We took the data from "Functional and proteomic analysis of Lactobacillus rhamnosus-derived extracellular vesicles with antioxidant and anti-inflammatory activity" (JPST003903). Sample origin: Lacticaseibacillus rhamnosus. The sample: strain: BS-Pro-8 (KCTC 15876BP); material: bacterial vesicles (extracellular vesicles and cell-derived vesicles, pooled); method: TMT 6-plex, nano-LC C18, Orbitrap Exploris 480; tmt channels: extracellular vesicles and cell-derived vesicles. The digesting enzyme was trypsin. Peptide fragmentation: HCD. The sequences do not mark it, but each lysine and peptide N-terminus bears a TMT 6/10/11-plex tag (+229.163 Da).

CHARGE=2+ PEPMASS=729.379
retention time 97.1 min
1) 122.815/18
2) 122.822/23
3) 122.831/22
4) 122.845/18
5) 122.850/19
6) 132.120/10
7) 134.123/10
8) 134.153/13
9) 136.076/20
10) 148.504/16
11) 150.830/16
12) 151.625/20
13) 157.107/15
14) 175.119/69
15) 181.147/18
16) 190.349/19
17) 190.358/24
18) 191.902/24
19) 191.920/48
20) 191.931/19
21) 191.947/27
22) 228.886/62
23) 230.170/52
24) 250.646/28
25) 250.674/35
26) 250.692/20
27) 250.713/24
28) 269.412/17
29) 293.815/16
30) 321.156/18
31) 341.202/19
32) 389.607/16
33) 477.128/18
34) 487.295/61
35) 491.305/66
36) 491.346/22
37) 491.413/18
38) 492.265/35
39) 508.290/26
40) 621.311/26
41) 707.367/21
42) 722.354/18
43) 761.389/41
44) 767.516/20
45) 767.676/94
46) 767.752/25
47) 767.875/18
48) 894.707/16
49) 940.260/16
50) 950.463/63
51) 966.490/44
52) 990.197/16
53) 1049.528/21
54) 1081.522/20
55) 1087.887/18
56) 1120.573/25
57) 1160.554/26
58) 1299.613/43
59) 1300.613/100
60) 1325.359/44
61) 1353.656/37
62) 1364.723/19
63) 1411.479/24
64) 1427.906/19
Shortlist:
* FDETVEVAYR, 99%
Modified residues: only the fixed ones | Formula: C63[13C]4H101N14[15N]O21 | Calculated mass: 1456.7401 Da | Intensity explained: 25% | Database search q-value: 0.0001 | Protein: Large ribosomal subunit protein uL1 (rplA, A0A0D6U4U2)
Marked peaks: {"175.119": "y(1) +R", "508.290": "y(4) +VAY", "966.490": "y(8)", "1081.522": "y(9) +D", "492.265": "b(2) +FD", "621.311": "b(3) +E", "722.354": "b(4) +T", "950.463": "b(6) +VE", "1049.528": "b(7) +V", "1120.573": "b(8) +A", "157.107": "y(1)-H2O", "321.156": "y(2)-NH3", "136.076": "immonium Y", "230.170": "tag ion"}